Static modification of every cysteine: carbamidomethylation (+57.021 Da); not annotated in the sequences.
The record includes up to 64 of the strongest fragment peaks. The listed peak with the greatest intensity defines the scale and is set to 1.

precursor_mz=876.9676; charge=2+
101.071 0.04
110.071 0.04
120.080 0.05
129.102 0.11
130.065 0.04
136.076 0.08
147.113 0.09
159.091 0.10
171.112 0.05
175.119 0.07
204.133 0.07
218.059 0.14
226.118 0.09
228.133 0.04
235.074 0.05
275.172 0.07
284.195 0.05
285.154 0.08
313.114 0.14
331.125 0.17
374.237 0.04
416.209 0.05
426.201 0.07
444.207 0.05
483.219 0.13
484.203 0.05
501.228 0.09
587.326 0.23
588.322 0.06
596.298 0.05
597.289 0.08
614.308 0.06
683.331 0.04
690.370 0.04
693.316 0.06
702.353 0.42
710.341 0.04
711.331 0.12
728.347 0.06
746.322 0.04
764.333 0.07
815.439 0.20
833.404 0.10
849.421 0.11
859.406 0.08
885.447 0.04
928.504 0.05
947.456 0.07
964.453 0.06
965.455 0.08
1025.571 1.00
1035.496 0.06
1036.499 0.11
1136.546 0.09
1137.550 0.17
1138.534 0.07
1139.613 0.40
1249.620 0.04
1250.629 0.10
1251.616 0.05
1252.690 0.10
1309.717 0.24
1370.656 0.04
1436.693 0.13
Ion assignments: 175.119 [y1+ +R], 587.326 [y5+], 702.353 [y6+ +D], 815.439 [y7+ +I], 928.504 [y8+ +I], 1025.571 [y9+ +P], 1139.613 [y10+ +N], 1252.690 [y11+ +L], 1309.717 [y12+ +G], 331.125 [b3+ +ESN], 444.207 [b4+ +L], 501.228 [b5+ +G], 614.308 [b6+ +L], 728.347 [b7+ +N], 313.114 [b3-H2O+], 426.201 [b4-H2O+], 483.219 [b5-H2O+], 484.203 [b5-NH3+], 596.298 [b6-H2O+], 597.289 [b6-NH3+], 710.341 [b7-H2O+], 711.331 [b7-NH3+], 416.209 [a4+], 171.112 [LG internal], 228.133 [NL internal], 284.195 [LGL internal], 285.154 [NLG internal], 101.071 [Q immonium]
Peptide call: ESNLGLNPIIDGQNLR
Certainty: very high, 99%
Could also be: none
Calculated monoisotopic mass: 1751.9166 Da
Backbone bonds with an ion: 10 of 15
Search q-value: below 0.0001
Looks chimeric with: GCVGELTAMGSWEVAGK (2+, m/z 876.41): 147.113 [y1+], 204.133 [y2+], 218.059 [b2+], 275.172 [y3+], 374.237 [y4+], 964.453 [y9+], 1249.620 [y12+]

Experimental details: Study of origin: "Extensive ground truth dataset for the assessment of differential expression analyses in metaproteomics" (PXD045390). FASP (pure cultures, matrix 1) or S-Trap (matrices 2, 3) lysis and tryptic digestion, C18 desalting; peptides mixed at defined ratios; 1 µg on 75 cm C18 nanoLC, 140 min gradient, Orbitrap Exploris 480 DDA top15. Digestion enzyme: trypsin. Note that the data were acquired on Orbitrap Exploris 480 with HCD fragmentation.